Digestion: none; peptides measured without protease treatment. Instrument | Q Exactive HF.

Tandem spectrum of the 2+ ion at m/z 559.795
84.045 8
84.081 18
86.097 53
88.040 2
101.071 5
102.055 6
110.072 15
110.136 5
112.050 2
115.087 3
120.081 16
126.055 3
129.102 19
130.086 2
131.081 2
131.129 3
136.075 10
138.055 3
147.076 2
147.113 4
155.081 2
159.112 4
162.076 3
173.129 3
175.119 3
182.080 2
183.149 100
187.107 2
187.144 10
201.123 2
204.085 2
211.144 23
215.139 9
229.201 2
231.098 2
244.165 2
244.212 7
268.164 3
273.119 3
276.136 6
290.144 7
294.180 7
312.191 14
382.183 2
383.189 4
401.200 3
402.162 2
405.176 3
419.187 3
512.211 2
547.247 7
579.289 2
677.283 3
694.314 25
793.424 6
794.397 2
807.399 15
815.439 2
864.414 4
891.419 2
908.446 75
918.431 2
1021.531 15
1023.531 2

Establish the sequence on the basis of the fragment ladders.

With a charge of 2+, the precursor at m/z 559.795 amounts to 1117.575 Da as a neutral molecule.

Starting from water plus a proton (19.018), the y series reads from the C-terminus:
y2 290.144: +271.126 = a gap (could be D + R, in either order)
y3 419.187: +129.043 = E
y4 547.247: +128.060 = Q
y5 694.314: +147.067 = F
y6 807.399: +113.085 = L/I
y7 908.446: +101.047 = T
y8 1021.531: +113.085 = L/I
Delta mass, final y ion to intact peptide (MH+): 97.05 = P

b ions: N-terminus first, starting mass one proton (1.007):
b2 211.144: +210.137 = a gap (could be L/I + P, in either order)
b3 312.191: +101.047 = T

So far the sequence reads PLTLFQE[271.126], with masses in place of the unread parts. Read L as L or I.

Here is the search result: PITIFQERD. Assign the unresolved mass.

271.126 = RD (calculated 271.128)
Calculated mass 1117.577 Da; observed 1117.575 Da.

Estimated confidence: 99%
Annotated peaks: E-H2O immonium (84.045) | L/I immonium (86.097) | D immonium (88.040) | Q immonium (101.071) | E immonium (102.055) | F immonium (120.081) | a2 (183.149) | internal IT-CO (187.144) | b2 (211.144) | internal IT (215.139) | y2-NH3 (273.119) | internal FQ (276.136) | y2 (290.144) | b3-H2O (294.180) | b3 (312.191) | y3-NH3 (402.162) | internal FQE (405.176) | y3 (419.187) | y4 (547.247) | y5-NH3 (677.283) | y5 (694.314) | y6 (807.399) | y7-NH3 (891.419) | y7 (908.446) | y8 (1021.531)